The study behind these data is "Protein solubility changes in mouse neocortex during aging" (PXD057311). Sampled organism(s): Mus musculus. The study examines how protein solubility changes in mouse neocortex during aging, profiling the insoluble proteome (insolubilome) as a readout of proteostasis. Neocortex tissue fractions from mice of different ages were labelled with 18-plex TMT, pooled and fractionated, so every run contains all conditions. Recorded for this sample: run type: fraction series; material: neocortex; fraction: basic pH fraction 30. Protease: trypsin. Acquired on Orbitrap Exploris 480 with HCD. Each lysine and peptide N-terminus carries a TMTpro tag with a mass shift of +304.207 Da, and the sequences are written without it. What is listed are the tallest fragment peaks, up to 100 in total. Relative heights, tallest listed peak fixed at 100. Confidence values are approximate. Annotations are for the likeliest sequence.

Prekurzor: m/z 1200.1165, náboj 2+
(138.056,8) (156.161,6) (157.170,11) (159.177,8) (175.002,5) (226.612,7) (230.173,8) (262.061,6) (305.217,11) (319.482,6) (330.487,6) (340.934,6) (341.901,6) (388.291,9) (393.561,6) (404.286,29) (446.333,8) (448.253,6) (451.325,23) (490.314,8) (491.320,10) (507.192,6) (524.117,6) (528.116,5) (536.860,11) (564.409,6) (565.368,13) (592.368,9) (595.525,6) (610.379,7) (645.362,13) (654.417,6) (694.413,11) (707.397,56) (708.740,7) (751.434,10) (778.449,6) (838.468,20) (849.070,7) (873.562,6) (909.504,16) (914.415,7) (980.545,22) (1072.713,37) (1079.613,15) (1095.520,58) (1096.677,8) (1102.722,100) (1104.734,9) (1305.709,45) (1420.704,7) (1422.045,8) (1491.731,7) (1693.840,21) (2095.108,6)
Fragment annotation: [(305.217, "intact tag"), (404.286, "b1"), (451.325, "y1"), (491.320, "b2"), (565.368, "y2"), (592.368, "b3"), (694.413, "y3"), (751.434, "y4"), (838.468, "y5"), (909.504, "y6"), (980.545, "y7"), (1079.613, "y8"), (1305.709, "y10"), (1693.840, "y14")]
Interpretation: VSTNGSEDPEVAASGENK (prob. 0.90)
Monoisotopic mass: 2398.2109 Da | Bonds covered: 13 of 17 | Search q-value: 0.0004 | Protein's organism: Mus musculus